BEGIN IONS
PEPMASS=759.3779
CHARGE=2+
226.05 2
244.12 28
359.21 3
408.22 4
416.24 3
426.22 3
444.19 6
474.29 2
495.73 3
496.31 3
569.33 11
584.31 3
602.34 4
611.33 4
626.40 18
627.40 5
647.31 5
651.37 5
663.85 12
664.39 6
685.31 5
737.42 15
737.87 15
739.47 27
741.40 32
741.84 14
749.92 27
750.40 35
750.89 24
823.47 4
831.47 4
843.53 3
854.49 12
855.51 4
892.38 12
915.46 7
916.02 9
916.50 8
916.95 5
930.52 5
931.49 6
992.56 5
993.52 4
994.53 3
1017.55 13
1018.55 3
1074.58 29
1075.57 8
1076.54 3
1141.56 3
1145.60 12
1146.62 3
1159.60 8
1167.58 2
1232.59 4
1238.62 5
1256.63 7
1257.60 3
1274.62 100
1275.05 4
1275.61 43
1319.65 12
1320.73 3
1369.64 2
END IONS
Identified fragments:
1274.62 → b13
750.40 → precursor-H2O^2
1074.58 → y10
244.12 → y2
739.47 → y7
626.40 → y6
1017.55 → y9
1145.60 → y11
854.49 → y8
1319.65 → y13
892.38 → b9
569.33 → y5
1075.57 → y10 iso1
1159.60 → b12
1256.63 → b13-H2O
664.39 → b7
444.19 → b5
931.49 → b10-H2O
647.31 → b7-NH3
627.40 → y6 iso1
855.51 → y8 iso1
1232.59 → y12
359.21 → y3
1320.73 → y13 iso1
426.22 → b5-H2O
416.24 → a5
1141.56 → b12-H2O
1146.62 → y11 iso1
Ranked matches: {"PTSSAGYDLGPLDPK": 0.99}
Calculated mass: 1516.7409 Da | Matched intensity: 56% | Backbone bonds with an ion: 11 of 14 | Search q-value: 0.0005 | Protein's organism: Acidithiobacillus caldus | Measured neutral mass: 1516.741 Da | Residues whose order the peaks leave open: P1-T2, P11-L12, P14-K15

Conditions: Species of origin: Acidithiobacillus caldus. The sample: material: planktonic cells. The digest was prepared with trypsin. These spectra were measured on LTQ Orbitrap Elite. Fragments were measured at unit resolution, so match them within 0.5 m/z.